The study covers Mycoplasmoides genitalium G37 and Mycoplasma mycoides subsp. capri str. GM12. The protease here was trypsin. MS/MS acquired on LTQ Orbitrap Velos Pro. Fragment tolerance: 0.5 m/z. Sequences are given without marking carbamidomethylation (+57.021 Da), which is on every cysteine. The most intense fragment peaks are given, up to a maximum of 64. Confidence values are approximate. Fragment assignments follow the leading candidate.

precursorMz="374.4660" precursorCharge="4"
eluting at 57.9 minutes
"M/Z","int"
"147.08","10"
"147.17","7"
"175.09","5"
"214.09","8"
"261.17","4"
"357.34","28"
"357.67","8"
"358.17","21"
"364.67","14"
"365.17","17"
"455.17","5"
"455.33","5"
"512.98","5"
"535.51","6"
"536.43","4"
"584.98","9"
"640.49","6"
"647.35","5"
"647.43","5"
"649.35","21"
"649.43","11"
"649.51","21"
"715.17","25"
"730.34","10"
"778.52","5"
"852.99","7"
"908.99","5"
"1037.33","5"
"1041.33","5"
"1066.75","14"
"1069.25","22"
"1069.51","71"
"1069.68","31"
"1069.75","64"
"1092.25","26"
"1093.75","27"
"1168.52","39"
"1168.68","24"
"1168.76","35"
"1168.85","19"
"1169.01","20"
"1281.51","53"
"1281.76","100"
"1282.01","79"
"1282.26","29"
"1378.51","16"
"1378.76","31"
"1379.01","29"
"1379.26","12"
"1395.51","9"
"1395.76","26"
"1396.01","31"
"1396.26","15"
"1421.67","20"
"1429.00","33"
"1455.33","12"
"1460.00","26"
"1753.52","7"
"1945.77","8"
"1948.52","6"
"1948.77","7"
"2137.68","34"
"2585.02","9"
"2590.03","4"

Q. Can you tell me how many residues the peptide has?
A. Residue count: 13.

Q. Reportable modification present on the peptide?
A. Nope.

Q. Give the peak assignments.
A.
147.08	y1
214.09	b2
535.51	y9^2
584.98	y10^2
730.34	y6
1069.51	y9
1168.52	y10
1281.76	y11
1378.76	y12-NH3
1396.01	y12

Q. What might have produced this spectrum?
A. VNLVNKPELGHFK [probable]

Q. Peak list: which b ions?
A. b2.

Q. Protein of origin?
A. Large ribosomal subunit protein uL3 (rplC, Q6MSM6, Mycoplasma mycoides), residues 57 to 69.

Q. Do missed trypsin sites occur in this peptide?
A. No, none.